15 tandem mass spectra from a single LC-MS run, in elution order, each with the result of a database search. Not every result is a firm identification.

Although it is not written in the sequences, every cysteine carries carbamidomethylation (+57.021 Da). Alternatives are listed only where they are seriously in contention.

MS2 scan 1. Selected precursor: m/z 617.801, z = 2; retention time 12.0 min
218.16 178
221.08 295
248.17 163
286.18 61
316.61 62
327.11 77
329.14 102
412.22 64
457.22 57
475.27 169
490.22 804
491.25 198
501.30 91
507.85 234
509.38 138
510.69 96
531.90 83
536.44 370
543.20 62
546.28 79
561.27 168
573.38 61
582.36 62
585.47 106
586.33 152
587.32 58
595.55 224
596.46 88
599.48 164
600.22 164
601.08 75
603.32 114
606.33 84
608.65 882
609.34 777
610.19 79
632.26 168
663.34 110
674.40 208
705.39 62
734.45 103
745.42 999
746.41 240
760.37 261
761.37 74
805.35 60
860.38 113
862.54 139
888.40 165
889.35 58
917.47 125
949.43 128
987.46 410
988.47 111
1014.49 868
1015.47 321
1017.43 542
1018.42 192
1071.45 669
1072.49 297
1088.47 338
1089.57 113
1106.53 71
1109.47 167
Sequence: [+42.0106]-TAASGAAGDKDTK
Assignment confidence: fairly high
Matched intensity: 30%; Cleavages seen: 10 of 12; Residues whose order the peaks leave open: D9-D11
Ions assigned: y2+ 248.17, b3+ 286.18, b5-H2O+ 412.22, y10++ 475.27, b6+ 501.30, y11++ 510.69, y12++ 546.28, y5+ 606.33, parent-H2O++ 608.65, y6+ 663.34, y7+ 734.45, y8+ 805.35, y9+ 862.54, y10+ 949.43, b11+ 987.46, b11+ 13C 988.47, b12-NH3+ 1071.45, b12-NH3+ 13C 1072.49, b12+ 1088.47, b12+ 13C 1089.57

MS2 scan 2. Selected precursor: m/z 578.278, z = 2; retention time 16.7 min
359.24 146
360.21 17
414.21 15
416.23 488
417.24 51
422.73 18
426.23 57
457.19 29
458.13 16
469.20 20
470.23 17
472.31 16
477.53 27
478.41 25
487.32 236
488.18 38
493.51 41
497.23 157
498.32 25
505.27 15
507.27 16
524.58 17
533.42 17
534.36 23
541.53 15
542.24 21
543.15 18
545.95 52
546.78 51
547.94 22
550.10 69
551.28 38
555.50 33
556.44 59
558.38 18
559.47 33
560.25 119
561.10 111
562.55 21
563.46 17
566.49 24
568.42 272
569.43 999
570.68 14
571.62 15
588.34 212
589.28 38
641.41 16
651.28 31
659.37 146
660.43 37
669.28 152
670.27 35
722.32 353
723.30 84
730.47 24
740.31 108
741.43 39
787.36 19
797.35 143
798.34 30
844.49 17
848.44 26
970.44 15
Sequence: EAE[-18.0106]GGAATAGPSR
Assignment confidence: medium
Competing matches: E[-18.0106]AEGGAATAGPSR [very low]
The site of the modification is ambiguous.
Ions assigned, taking the likeliest candidate: y3+ 359.24, y3+ 13C 360.21, y4+ 416.23, y4+ 13C 417.24, b5+ 426.23, y5+ 487.32, y5+ 13C 488.18, b6+ 497.23, b6+ 13C 498.32, parent-H2O++ 569.43, y6+ 588.34, y6+ 13C 589.28, b8-H2O+ 651.28, y7+ 659.37, y7+ 13C 660.43, b8+ 669.28, b8+ 13C 670.27, b9-H2O+ 722.32, b9-H2O+ 13C 723.30, y8+ 730.47, b9+ 740.31, b9+ 13C 741.43, b10+ 797.35, b10+ 13C 798.34

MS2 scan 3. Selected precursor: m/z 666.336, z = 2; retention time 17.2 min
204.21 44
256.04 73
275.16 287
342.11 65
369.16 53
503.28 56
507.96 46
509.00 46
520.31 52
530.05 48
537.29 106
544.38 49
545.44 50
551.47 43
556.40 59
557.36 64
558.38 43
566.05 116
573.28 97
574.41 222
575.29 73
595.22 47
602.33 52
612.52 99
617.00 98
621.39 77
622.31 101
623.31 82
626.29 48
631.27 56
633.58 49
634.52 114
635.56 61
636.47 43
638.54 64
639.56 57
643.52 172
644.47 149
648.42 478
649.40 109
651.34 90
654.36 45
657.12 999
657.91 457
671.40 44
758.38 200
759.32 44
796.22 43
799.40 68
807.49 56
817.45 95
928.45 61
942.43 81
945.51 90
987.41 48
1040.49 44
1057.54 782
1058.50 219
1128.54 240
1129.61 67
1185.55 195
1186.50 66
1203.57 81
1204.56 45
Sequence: [+42.0106]-GSSLQRSPSDAGK
Assignment confidence: fairly high
Matched intensity: 52%; Cleavages seen: 10 of 12; Residues whose order the peaks leave open: S3-L4, P8-S9
Ions assigned: y2+ 204.21, b3-H2O+ 256.04, y3+ 275.16, b4-H2O+ 369.16, y6-NH3+ 557.36, y11++ 573.28, y6+ 574.41, y6+ 13C 575.29, y12++ 617.00, b6-NH3+ 654.36, parent-H2O++ 657.12, b6+ 671.40, b7+ 758.38, b7+ 13C 759.32, y8-H2O+ 799.40, y8+ 817.45, y9-NH3+ 928.45, b9+ 942.43, y9+ 945.51, b10+ 1057.54, b11+ 1128.54, b11+ 13C 1129.61, b12+ 1185.55, b12+ 13C 1186.50

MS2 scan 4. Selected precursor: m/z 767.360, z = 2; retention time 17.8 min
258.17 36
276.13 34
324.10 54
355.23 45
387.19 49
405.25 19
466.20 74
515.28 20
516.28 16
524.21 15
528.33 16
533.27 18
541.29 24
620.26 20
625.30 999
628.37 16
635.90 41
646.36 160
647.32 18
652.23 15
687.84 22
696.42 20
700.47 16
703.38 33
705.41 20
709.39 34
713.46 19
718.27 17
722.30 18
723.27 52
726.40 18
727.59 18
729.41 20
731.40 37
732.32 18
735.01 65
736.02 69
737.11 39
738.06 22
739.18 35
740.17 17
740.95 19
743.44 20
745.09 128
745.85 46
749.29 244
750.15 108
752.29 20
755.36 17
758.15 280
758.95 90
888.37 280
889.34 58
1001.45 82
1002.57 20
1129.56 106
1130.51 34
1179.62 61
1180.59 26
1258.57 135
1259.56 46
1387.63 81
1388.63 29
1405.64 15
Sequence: [+26.0157]-RGDTSTEDIQEEK
Assignment confidence: fairly high
Matched intensity: 37%; Cleavages seen: 6 of 12; Residues whose order the peaks leave open: R1-D3, T4-D8
Ions assigned: y2-H2O+ 258.17, y2+ 276.13, b3+ 355.23, y3+ 405.25, y4+ 533.27, y5+ 646.36, y5+ 13C 647.32, b7-H2O+ 755.36, parent-H2O++ 758.15, b8+ 888.37, b8+ 13C 889.34, b9+ 1001.45, b9+ 13C 1002.57, b10+ 1129.56, b10+ 13C 1130.51, y10+ 1179.62, y10+ 13C 1180.59, b11+ 1258.57, b11+ 13C 1259.56, b12+ 1387.63, b12+ 13C 1388.63

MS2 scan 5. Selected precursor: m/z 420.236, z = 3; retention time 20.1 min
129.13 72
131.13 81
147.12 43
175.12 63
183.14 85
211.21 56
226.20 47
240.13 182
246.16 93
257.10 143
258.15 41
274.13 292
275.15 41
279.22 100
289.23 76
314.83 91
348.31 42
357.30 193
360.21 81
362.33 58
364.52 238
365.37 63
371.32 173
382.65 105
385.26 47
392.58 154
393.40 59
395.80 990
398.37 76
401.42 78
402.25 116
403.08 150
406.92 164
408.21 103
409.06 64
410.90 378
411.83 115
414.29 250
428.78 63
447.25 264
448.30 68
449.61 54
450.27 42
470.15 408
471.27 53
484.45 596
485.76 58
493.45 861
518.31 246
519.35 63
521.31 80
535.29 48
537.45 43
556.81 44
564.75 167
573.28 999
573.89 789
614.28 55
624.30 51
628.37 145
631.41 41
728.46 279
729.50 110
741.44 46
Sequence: LCEKPLASAAAK
Assignment confidence: high
Matched intensity: 52%; Cleavages seen: 11 of 11; Residues whose order the peaks leave open: none
Ions assigned: y1-H2O+ 129.13, y1+ 147.12, a2+ 246.16, b2+ 274.13, y3+ 289.23, b5++ 314.83, y4+ 360.21, b6++ 371.32, y11+++ 382.65, b3-H2O+ 385.26, b3+ 403.08, b7++ 406.92, parent-H2O+++ 414.29, y9++ 428.78, y5+ 447.25, y5+ 13C 448.30, b8++ 450.27, y10-H2O++ 484.45, b9++ 485.76, y10++ 493.45, y6+ 518.31, y6+ 13C 519.35, b10++ 521.31, b11++ 556.81, y11++ 573.28, b5+ 628.37, y7+ 631.41, y8+ 728.46, y8+ 13C 729.50, b6+ 741.44

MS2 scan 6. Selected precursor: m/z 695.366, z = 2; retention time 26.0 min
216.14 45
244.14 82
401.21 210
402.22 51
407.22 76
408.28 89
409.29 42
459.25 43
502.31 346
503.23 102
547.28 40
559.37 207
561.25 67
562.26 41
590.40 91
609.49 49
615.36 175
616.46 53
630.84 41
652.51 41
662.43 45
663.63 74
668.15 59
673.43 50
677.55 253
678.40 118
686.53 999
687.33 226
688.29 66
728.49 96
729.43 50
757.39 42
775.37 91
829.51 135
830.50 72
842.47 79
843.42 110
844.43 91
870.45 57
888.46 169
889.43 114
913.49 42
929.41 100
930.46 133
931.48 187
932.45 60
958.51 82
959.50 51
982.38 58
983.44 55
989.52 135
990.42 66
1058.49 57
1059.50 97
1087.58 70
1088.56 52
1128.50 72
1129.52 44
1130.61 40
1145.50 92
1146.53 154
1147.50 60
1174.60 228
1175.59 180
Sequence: SKSEETLLTPER
Assignment confidence: high
Matched intensity: 54%; Cleavages seen: 8 of 11; Residues whose order the peaks leave open: S1-K2, P10-R12
Ions assigned: b2+ 216.14, y3+ 401.21, y3+ 13C 402.22, y4+ 502.31, y4+ 13C 503.23, b5+ 561.25, y5+ 615.36, y5+ 13C 616.46, b6+ 662.43, parent-H2O++ 686.53, y6+ 728.49, y6+ 13C 729.43, b7-H2O+ 757.39, b7+ 775.37, y7+ 829.51, y7+ 13C 830.50, b8-H2O+ 870.45, b8+ 888.46, b8+ 13C 889.43, y8+ 958.51, y8+ 13C 959.50, b9+ 989.52, b9+ 13C 990.42, y9+ 1087.58, y9+ 13C 1088.56, y10+ 1174.60, y10+ 13C 1175.59

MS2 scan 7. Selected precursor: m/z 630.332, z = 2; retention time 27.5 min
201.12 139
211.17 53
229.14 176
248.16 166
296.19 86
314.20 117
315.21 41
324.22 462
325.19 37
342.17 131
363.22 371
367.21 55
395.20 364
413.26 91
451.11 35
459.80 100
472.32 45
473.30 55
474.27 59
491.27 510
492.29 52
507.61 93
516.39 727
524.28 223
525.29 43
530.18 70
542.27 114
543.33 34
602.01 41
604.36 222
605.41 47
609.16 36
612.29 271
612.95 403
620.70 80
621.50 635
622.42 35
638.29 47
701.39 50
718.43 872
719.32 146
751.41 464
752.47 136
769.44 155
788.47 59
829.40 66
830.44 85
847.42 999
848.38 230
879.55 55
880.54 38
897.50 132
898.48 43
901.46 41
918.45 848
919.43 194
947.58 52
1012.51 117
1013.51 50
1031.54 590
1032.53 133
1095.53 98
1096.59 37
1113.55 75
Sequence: EVLAENIQDTK
Assignment confidence: high
Matched intensity: 86%; Cleavages seen: 8 of 10; Residues whose order the peaks leave open: E1-V2, T10-K11
Ions assigned: a2+ 201.12, b2-H2O+ 211.17, b2+ 229.14, y2+ 248.16, a3+ 314.20, b3-H2O+ 324.22, b3+ 342.17, y3+ 363.22, b4-H2O+ 395.20, b4+ 413.26, y8++ 459.80, y4-H2O+ 473.30, y4-NH3+ 474.27, y4+ 491.27, y4+ 13C 492.29, y9++ 516.39, b5-H2O+ 524.28, b5+ 542.27, b5+ 13C 543.33, y5+ 604.36, y5+ 13C 605.41, parent-H2O++ 621.50, b6-H2O+ 638.29, y6-NH3+ 701.39, y6+ 718.43, y6+ 13C 719.32, b7-H2O+ 751.41, b7-H2O+ 13C 752.47, b7+ 769.44, y7-H2O+ 829.40, y7-NH3+ 830.44, y7+ 847.42, y7+ 13C 848.38, b8-H2O+ 879.55, b8+ 897.50, b8+ 13C 898.48, y8-NH3+ 901.46, y8+ 918.45, y8+ 13C 919.43, b9+ 1012.51, y9+ 1031.54, y9+ 13C 1032.53, b10-H2O+ 1095.53

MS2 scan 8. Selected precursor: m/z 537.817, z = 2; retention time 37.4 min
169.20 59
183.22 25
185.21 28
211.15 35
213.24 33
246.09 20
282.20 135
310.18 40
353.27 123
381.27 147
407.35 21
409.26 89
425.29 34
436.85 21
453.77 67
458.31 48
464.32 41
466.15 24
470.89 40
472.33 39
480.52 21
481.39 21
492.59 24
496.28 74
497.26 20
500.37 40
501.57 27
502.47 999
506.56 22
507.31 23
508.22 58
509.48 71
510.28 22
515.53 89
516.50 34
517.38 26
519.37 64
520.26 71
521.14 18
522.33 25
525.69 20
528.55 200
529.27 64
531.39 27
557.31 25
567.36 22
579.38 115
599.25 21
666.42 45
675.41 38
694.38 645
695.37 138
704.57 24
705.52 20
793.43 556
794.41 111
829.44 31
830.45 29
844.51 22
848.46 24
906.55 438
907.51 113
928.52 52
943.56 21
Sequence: APLVDAVYVK
Assignment confidence: high
Matched intensity: 73%; Cleavages seen: 9 of 9; Residues whose order the peaks leave open: none
Ions assigned: b2+ 169.20, b3+ 282.20, a4+ 353.27, b4+ 381.27, y3+ 409.26, b5+ 496.28, b5+ 13C 497.26, y9++ 502.47, parent-H2O++ 528.55, b6+ 567.36, y5+ 579.38, b7+ 666.42, y6+ 694.38, y6+ 13C 695.37, y7+ 793.43, y7+ 13C 794.41, b8+ 829.44, y8+ 906.55, y8+ 13C 907.51, b9+ 928.52

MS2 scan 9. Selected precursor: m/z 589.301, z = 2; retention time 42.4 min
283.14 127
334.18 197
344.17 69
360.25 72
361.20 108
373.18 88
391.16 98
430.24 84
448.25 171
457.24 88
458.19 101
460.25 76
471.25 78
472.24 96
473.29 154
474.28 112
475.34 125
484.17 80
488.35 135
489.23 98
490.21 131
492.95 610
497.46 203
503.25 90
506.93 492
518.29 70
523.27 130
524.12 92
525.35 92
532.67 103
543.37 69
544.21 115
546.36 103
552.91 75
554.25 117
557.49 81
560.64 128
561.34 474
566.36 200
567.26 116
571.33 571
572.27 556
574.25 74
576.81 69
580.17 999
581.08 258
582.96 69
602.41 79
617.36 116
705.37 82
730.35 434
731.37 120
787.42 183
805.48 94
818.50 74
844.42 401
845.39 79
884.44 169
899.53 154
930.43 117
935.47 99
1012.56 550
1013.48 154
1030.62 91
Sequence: KPFDEIGGPAF
Assignment confidence: high
Matched intensity: 45%; Cleavages seen: 7 of 10; Residues whose order the peaks leave open: K1-F3, P9-A10
Ions assigned: y3+ 334.18, b3+ or y4-H2O+ 373.18, y4+ 391.16, y5+ 448.25, a4+ 460.25, b4-NH3+ 471.25, b4+ 488.35, b10++ 506.93, y6-H2O+ 543.37, y6+ 561.34, parent-H2O++ 580.17, b5+ 617.36, b6+ 730.35, b6+ 13C 731.37, b7+ 787.42, y8+ 805.48, b8+ 844.42, b8+ 13C 845.39, b10+ 1012.56, b10+ 13C 1013.48

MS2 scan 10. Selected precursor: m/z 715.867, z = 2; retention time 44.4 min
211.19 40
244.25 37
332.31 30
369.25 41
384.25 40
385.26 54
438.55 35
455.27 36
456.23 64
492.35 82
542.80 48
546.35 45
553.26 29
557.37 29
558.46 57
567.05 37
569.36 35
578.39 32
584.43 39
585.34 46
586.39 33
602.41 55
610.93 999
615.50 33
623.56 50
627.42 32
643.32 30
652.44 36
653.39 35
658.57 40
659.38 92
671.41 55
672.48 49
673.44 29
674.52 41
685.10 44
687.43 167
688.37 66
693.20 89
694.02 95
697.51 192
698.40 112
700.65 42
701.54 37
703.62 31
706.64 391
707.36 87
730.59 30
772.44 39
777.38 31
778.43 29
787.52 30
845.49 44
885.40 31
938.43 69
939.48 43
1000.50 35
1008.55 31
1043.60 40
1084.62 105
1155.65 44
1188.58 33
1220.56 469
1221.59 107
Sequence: [+26.0157]-LAPDYDALDVANK
Assignment confidence: medium
Ions assigned: b2+ 211.19, y3+ 332.31, y5+ 546.35, y11++ 610.93, y6+ 659.38, parent-H2O++ 706.64, b7+ 772.44, y8+ 845.49, b8+ 885.40, b9+ 1000.50, y9+ 1008.55, y11+ 1220.56, y11+ 13C 1221.59

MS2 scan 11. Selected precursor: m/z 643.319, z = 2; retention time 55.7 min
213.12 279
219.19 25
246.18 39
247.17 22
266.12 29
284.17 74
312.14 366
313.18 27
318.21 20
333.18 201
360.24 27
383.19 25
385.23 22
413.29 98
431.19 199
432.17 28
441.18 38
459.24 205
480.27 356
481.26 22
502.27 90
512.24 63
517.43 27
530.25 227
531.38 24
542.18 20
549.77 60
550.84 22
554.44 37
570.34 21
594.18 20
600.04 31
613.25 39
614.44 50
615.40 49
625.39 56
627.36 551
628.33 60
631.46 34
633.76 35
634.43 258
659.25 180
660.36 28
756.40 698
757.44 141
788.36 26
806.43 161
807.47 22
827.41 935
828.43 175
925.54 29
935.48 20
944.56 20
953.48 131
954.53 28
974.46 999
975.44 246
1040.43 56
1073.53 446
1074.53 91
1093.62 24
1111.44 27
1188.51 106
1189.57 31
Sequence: PDVFAEFFSAR
Assignment confidence: high
Matched intensity: 90%; Cleavages seen: 10 of 10; Residues whose order the peaks leave open: none
Ions assigned: b2+ 213.12, y2+ 246.18, a3+ 284.17, b3+ 312.14, y3+ 333.18, a4+ 431.19, b4-H2O+ 441.18, b4+ 459.24, y4+ 480.27, y4+ 13C 481.26, a5+ 502.27, b5-H2O+ 512.24, b5+ 530.25, b5+ 13C 531.38, y5+ 627.36, y5+ 13C 628.33, parent-H2O++ 634.43, b6+ 659.25, b6+ 13C 660.36, y6+ 756.40, y6+ 13C 757.44, b7-H2O+ 788.36, b7+ 806.43, b7+ 13C 807.47, y7+ 827.41, y7+ 13C 828.43, a8+ 925.54, b8-H2O+ 935.48, b8+ 953.48, b8+ 13C 954.53, y8+ 974.46, y8+ 13C 975.44, b9+ 1040.43, y9+ 1073.53, y9+ 13C 1074.53, b10-H2O+ 1093.62, b10+ 1111.44, y10+ 1188.51, y10+ 13C 1189.57

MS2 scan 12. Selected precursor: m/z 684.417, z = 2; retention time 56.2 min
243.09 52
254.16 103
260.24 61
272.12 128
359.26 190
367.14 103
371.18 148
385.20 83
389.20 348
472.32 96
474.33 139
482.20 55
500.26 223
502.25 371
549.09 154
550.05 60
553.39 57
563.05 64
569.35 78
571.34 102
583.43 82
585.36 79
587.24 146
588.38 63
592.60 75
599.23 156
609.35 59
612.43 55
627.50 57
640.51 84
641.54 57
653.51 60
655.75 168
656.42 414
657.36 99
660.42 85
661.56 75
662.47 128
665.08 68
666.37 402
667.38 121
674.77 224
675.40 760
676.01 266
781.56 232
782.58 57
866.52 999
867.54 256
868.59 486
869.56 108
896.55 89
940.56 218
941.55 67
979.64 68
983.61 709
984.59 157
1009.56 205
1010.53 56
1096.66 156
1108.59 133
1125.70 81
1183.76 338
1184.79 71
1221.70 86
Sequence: [+26.0157]-SASLDSPVLLVIK
Assignment confidence: medium
Ions assigned: y2-NH3+ 243.09, b3-H2O+ 254.16, y2+ 260.24, b3+ 272.12, y3+ 359.26, b4-H2O+ 367.14, b4+ 385.20, y4+ 472.32, b5-H2O+ 482.20, b5+ 500.26, y10++ 549.09, b6-H2O+ 569.35, y5+ 585.36, b6+ 587.24, b6+ 13C 588.38, y11++ 592.60, b7-H2O+ 666.37, b7-H2O+ 13C 667.38, parent-H2O++ 675.40, y7+ 781.56, y7+ 13C 782.58, y8+ 868.59, y8+ 13C 869.56, b9+ 896.55, y9+ 983.61, y9+ 13C 984.59, b10+ 1009.56, b10+ 13C 1010.53, y10+ 1096.66, b11+ 1108.59, y11+ 1183.76, y11+ 13C 1184.79, b12+ 1221.70

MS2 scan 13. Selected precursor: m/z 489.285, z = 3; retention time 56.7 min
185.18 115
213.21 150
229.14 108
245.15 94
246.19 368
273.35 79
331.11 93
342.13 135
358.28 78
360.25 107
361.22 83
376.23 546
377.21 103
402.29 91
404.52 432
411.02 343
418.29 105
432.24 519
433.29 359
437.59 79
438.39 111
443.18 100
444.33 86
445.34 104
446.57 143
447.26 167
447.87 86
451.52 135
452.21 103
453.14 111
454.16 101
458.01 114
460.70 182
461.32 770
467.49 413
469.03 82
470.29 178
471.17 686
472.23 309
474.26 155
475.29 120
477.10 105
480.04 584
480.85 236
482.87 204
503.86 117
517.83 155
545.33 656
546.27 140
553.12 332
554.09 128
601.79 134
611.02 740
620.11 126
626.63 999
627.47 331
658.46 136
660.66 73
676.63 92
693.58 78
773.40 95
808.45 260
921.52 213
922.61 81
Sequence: LN[+0.9840]HLLTDILADVK
Assignment confidence: medium
Ions assigned: b2+ 229.14, y2+ 246.19, y5++ 273.35, y3+ 361.22, b7++ 404.52, y4+ 432.24, y8++ 437.59, b8++ 461.32, b9++ 517.83, y5+ 545.33, y5+ 13C 546.27, b10++ 553.12, b11-H2O++ 601.79, b11++ 611.02, y6+ 658.46, b12++ 660.66, b6+ 693.58, y7+ 773.40, b7+ 808.45, b8+ 921.52, b8+ 13C 922.61

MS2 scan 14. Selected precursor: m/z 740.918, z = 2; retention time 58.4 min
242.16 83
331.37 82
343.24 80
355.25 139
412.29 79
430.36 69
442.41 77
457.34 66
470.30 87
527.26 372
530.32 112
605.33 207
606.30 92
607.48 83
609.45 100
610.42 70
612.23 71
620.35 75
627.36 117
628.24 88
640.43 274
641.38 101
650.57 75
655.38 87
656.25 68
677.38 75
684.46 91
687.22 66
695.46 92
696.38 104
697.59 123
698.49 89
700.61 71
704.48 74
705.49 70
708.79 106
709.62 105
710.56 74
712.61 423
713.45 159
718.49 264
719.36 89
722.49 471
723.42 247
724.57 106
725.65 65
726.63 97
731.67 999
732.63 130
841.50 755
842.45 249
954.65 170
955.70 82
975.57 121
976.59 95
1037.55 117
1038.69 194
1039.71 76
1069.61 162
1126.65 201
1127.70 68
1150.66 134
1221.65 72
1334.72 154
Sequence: [+42.0106]-AQLGDLPWQVAIK
Assignment confidence: fairly high
Matched intensity: 45%; Cleavages seen: 10 of 12; Residues whose order the peaks leave open: P7-Q9
Ions assigned: b2+ 242.16, y3+ 331.37, b3+ 355.25, y4+ 430.36, b5+ 527.26, y11++ 620.35, b6+ 640.43, b6+ 13C 641.38, y12++ 684.46, parent-H2O++ 731.67, y7+ 841.50, y7+ 13C 842.45, y8+ 954.65, y8+ 13C 955.70, y9+ 1069.61, y10+ 1126.65, y10+ 13C 1127.70, b10+ 1150.66, b11+ 1221.65, b12+ 1334.72

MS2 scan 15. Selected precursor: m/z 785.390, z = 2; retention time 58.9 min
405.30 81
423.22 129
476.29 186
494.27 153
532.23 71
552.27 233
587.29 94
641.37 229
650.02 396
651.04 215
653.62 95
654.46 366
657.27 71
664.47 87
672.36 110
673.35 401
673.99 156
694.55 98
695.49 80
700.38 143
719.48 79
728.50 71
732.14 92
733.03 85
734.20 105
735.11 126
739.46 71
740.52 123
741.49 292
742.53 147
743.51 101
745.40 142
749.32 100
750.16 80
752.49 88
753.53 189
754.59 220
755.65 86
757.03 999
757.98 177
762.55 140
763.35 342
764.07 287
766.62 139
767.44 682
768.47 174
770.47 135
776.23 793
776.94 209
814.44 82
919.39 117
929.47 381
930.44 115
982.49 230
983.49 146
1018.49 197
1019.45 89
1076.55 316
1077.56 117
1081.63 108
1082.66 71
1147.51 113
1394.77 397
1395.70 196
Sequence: E[-18.0106]LPTAFDYVEFTR
Assignment confidence: medium
Competing matches: ELPT[-18.0106]AFDYVEFTR [very low]
The site of the modification is ambiguous.
Ions assigned, taking the likeliest candidate: b4-H2O+ or y3-H2O+ 405.30, y3+ or b4+ 423.22, b5-H2O+ 476.29, b5+ 494.27, y4+ 552.27, b6+ 641.37, y11++ 673.35, a7+ 728.50, b7-NH3+ 739.46, parent-H2O++ 776.23, y6+ 814.44, b8+ 919.39, y7+ 929.47, y7+ 13C 930.44, b9+ 1018.49, b9+ 13C 1019.45, y8+ 1076.55, y8+ 13C 1077.56, y9+ or b10+ 1147.51

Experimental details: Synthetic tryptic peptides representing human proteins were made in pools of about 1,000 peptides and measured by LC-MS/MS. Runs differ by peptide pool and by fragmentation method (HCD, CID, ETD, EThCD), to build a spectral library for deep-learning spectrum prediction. Conditions of this sample: run type: standard; material: synthetic tryptic peptide pool. Spectra were recorded on Orbitrap Fusion ETD using CID fragmentation. MS2 resolution: low (0.5 m/z tolerance). Source: synthetic peptides.